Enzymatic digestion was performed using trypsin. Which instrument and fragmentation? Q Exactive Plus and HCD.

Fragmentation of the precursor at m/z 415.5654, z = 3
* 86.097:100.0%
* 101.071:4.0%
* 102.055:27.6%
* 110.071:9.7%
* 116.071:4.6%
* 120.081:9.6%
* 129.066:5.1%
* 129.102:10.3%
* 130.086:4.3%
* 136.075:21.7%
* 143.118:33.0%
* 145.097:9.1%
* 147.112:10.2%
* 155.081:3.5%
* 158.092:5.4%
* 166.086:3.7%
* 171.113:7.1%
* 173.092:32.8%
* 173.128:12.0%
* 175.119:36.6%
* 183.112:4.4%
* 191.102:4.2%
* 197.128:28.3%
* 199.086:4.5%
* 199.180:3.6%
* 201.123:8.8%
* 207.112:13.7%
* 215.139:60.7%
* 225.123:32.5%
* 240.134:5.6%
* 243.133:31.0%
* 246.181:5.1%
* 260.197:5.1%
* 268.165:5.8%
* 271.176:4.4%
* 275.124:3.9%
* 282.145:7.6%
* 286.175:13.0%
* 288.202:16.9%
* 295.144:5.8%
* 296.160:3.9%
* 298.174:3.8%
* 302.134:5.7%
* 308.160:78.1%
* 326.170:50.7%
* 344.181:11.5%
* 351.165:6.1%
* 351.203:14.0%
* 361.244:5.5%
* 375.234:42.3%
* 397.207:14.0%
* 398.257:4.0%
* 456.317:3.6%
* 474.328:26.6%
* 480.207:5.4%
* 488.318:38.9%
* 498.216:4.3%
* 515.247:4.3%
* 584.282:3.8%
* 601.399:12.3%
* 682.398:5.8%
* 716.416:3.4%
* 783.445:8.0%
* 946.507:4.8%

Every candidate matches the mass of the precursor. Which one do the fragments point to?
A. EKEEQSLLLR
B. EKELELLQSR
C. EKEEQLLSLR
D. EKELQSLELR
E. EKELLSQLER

EKEEQLLSLR, labeled C. Matched fragment ions of the b and y series: 3 for A, 1 for B, 5 for C, 2 for D and 1 for E.

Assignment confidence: confident
Assigned peaks: 86.097 is imm(L/I); 101.071 is imm(Q); 102.055 is a(1); 158.092 is y(1)-NH3; 175.119 is y(1); 240.134 is b(2)-H2O; 271.176 is y(2)-NH3; 288.202 is y(2); 375.234 is y(3); 488.318 is y(4); 498.216 is b(4)-H2O; 515.247 is int. KEEQ; 601.399 is y(5)